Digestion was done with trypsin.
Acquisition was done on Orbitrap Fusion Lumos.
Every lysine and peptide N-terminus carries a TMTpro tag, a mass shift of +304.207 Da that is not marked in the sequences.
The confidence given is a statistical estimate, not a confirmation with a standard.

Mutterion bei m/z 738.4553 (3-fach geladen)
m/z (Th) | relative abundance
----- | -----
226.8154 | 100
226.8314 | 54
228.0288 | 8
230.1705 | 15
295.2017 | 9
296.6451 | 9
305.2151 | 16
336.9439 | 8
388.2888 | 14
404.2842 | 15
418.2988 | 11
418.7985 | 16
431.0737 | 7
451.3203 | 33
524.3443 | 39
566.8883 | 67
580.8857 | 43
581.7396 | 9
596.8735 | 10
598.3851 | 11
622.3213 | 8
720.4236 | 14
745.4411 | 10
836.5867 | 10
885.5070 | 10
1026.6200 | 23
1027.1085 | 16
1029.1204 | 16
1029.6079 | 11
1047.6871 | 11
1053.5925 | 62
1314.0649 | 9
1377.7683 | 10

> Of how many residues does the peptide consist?
12 residues long.

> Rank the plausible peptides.
VKPNIPATGEFK
Certainty: confident

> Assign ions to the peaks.
451.3203 y1; 598.3851 y2; 885.5070 y5; 1053.5925 y7; 1377.7683 y10; 404.2842 b1; 836.5867 b2; 418.7985 b2++; 1047.6871 b4; 524.3443 b4++; 580.8857 b5++; 305.2151 tag ion